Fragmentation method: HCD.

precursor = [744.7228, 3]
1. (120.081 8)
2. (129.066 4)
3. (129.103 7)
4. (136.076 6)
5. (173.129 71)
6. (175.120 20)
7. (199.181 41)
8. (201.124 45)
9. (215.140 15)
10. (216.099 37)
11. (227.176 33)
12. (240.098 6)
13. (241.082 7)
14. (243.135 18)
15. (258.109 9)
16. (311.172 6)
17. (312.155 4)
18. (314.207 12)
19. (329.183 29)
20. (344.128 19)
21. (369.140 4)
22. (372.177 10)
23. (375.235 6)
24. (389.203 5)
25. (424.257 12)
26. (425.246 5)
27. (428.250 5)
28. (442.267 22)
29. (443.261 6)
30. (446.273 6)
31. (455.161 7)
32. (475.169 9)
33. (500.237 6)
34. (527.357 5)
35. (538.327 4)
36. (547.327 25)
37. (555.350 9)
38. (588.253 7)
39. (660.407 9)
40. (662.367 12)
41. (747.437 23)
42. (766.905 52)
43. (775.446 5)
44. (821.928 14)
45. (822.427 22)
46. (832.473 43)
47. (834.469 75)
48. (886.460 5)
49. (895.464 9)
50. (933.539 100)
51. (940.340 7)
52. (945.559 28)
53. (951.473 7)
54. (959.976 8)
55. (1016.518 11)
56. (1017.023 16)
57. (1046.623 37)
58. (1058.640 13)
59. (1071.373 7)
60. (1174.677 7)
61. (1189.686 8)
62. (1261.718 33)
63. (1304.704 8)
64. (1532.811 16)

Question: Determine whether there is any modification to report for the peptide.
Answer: None.

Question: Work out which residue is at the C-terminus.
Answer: Residue: arginine (R).

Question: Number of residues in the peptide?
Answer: Its length is 19 residues.

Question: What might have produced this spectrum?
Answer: SILEEQPMDMLLGLDMLKR, probability 99%

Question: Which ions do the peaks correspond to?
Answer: 175.12: y1, 662.37: y5, 775.45: y6, 832.47: y7, 945.56: y8, 1058.64: y9, 1189.69: y10, 1304.70: y11, 1532.81: y13, 766.91: y13(2+), 895.46: y15(2+), 959.98: y16(2+), 1016.52: y17(2+), 201.12: b2, 314.21: b3, 821.93: y14-H2O(2+), 822.43: y14-NH3(2+), 886.46: y15-H2O(2+), 951.47: y16-NH3(2+), 425.25: b4-H2O, 173.13: a2, 344.13: int(PMD), 372.18: int(LEE), 475.17: int(PMDM), 500.24: int(LEEQ), 588.25: int(PMDML), 1017.02: y17(2+) 13C

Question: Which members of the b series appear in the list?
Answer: b2 and b3.